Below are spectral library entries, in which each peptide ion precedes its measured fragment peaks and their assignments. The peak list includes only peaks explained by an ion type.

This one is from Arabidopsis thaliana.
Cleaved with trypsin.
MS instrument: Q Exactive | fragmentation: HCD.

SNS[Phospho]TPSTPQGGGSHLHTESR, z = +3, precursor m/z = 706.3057
185.06 = 0.053 b(2)-NH3
202.08 = 0.172 b(2)
226.12 = 0.026 internal PQ
262.15 = 0.074 y(2)
271.10 = 0.131 b(3)-H3PO4
372.15 = 0.309 b(4)-H3PO4
492.24 = 0.043 y(4)
540.76 = 0.026 y(10)++
569.27 = 0.062 y(11)++
629.30 = 0.061 y(5)
633.31 = 0.029 y(12)++
639.28 = 0.042 b(14)-H3PO4++
672.82 = 0.063 y(13)-H2O++
673.65 = 0.326 p-H3PO4+++
681.83 = 0.632 y(13)++
723.35 = 0.035 y(14)-H2O++
732.35 = 0.135 y(14)++
742.38 = 0.036 y(6)
775.87 = 0.117 y(15)++
815.39 = 0.063 y(16)-H2O++
815.89 = 0.077 y(16)-H2O++ M+1
824.40 = 1.000 y(16)++
874.92 = 0.042 y(17)++
909.43 = 0.057 y(18)-H3PO4++
958.42 = 0.045 y(18)++
1023.50 = 0.026 y(9)
1137.54 = 0.070 y(11)
1362.65 = 0.058 y(13)
Match confidence: 95%
Other contenders: SNST[Phospho]PSTPQGGGSHLHTESR - 5%

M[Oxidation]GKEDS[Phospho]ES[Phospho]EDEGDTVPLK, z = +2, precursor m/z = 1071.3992
183.15 = 0.043 internal PL-CO
211.14 = 0.046 internal PL
260.20 = 0.035 y(2)
333.16 = 0.038 b(3)
339.24 = 0.040 y(3)-H2O
357.25 = 0.746 y(3)
456.32 = 0.060 y(4)
462.20 = 0.062 b(4)
557.36 = 0.089 y(5)
577.23 = 0.100 b(5)
646.25 = 0.028 b(6)-H3PO4
672.39 = 0.022 y(6)
729.42 = 0.059 y(7)
775.29 = 0.047 b(7)-H3PO4
858.46 = 0.064 y(8)
920.38 = 0.041 y(16)-H3PO4++
969.37 = 0.030 y(16)++
1022.41 = 1.000 p-H3PO4++
1039.40 = 0.065 p-CH4SO++
1062.39 = 0.089 p-H2O++
1102.52 = 0.027 y(10)
1171.55 = 0.020 y(11)-H3PO4
1269.53 = 0.032 y(11)
1467.59 = 0.039 y(13)-H3PO4
1487.45 = 0.022 b(13)-H3PO4
1565.57 = 0.021 y(13)
1687.57 = 0.064 b(15)-H3PO4
1767.53 = 0.044 b(15)-H2O
1785.55 = 0.077 b(15)
Match confidence: 99%

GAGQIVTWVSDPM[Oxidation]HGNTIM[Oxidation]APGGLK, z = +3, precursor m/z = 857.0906
186.09 = 0.344 b(3)
314.15 = 0.360 b(4)
325.19 = 0.094 internal PGGL
387.20 = 0.091 internal VTW
399.24 = 0.188 a(5)
410.20 = 0.246 b(5)-NH3
427.23 = 0.334 b(5)
471.29 = 0.267 y(5)
498.30 = 0.093 a(6)
509.27 = 0.140 y(10)++
526.30 = 0.255 b(6)
606.32 = 0.102 y(12)++
627.34 = 0.102 b(7)
696.36 = 0.335 y(14)-CH4SO++
728.36 = 0.543 y(14)++
753.87 = 0.094 y(15)-CH4SO++
785.87 = 0.138 y(15)++
795.41 = 0.098 b(8)-H2O
797.39 = 0.176 y(16)-CH4SO++
829.38 = 0.387 y(16)++
878.92 = 0.317 y(17)++
939.96 = 0.126 y(18)-CH4SO++
971.97 = 0.312 y(18)++
1022.48 = 0.713 y(19)++
1040.02 = 0.227 y(20)-CH4SO++
1072.02 = 0.668 y(20)++
1072.52 = 1.000 y(20)++ M+1
1074.57 = 0.095 y(11)
1128.57 = 0.297 y(21)++
1455.71 = 0.133 y(14)
Match confidence: 99%

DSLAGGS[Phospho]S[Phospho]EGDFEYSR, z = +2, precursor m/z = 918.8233
175.12 = 0.285 y(1)
201.12 = 0.064 internal SL
203.07 = 0.211 b(2)
262.15 = 0.471 y(2)
288.15 = 0.066 a(3)
298.14 = 1.000 b(3)-H2O
316.15 = 0.747 b(3)
387.19 = 0.495 b(4)
425.21 = 0.638 y(3)
444.21 = 0.108 b(5)
501.23 = 0.083 b(6)
554.26 = 0.447 y(4)
648.23 = 0.145 y(11)-H3PO4++
676.74 = 0.278 y(12)-H3PO4++
701.32 = 0.478 y(5)
712.26 = 0.500 y(13)-H3PO4++
725.73 = 0.109 y(12)++
761.25 = 0.473 y(13)++
768.80 = 0.134 y(14)-H3PO4++
816.35 = 0.127 y(6)
817.79 = 0.221 y(14)++
866.28 = 0.070 b(9)-H3PO4
869.83 = 0.958 p-H3PO4++
873.37 = 0.566 y(7)
909.81 = 0.083 p-H2O++
1002.41 = 0.145 y(8)
1071.44 = 0.116 y(9)-H3PO4
1169.41 = 0.127 y(9)
1238.43 = 0.106 y(10)-H3PO4
1295.46 = 0.294 y(11)-H3PO4
1314.45 = 0.084 b(13)-H3PO4
1336.40 = 0.071 y(10)
1352.48 = 0.734 y(12)-H3PO4
1393.43 = 0.100 y(11)
1423.52 = 0.202 y(13)-H3PO4
1450.45 = 0.729 y(12)
1521.49 = 0.184 y(13)
Match confidence: 99%